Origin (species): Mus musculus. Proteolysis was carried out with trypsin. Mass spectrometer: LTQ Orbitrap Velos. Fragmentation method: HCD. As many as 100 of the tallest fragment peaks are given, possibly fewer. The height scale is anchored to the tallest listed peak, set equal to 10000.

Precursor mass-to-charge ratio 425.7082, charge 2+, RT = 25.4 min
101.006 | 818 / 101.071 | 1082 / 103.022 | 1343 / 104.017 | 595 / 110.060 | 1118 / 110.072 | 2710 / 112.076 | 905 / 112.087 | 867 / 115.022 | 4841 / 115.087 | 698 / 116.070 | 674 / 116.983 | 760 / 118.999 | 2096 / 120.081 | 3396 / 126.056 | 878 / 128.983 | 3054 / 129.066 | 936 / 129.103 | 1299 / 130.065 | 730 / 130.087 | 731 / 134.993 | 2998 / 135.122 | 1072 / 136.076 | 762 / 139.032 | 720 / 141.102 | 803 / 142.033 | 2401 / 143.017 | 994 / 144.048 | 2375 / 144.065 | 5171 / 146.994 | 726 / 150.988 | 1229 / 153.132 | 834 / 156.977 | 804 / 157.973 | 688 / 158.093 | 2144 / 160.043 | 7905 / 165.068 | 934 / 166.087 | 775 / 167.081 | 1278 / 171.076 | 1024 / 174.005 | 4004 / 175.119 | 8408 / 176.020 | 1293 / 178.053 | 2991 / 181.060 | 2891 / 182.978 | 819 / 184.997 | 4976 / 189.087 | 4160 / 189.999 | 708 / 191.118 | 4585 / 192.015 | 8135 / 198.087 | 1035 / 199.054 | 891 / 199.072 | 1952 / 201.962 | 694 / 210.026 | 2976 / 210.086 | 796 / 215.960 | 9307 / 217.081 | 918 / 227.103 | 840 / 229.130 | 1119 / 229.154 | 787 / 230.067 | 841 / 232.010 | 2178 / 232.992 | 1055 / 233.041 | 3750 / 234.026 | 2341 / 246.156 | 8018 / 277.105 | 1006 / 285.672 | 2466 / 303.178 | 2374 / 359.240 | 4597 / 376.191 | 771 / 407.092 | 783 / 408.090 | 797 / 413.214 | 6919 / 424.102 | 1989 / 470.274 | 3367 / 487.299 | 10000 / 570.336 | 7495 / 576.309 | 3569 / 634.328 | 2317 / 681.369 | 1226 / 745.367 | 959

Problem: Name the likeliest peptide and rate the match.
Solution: {"DTM[+15.9949]QLAR": 0.99}

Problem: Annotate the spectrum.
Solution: 175.12 = y1, 246.16 = y2, 359.24 = y3, 487.30 = y4, 634.33 = y5, 217.08 = b2, 158.09 = y1-NH3, 229.13 = y2-NH3, 470.27 = y4-NH3, 570.34 = y5-CH4SO, 199.07 = b2-H2O, 189.09 = a2, 101.07 = Imm-Q, 112.09 = Imm-R-NH3

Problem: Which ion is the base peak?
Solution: The peak at m/z 487.299 is y4: the last 4 residues (QLAR), charge 1+.

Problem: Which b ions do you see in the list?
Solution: b2.

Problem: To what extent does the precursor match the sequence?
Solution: Taking 425.7080 as the calculated m/z, the error equals +0.5 ppm.

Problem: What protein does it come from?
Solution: LINE-1 type transposase domain-containing protein 1 (L1td1, Q587J6), residues 595 to 601.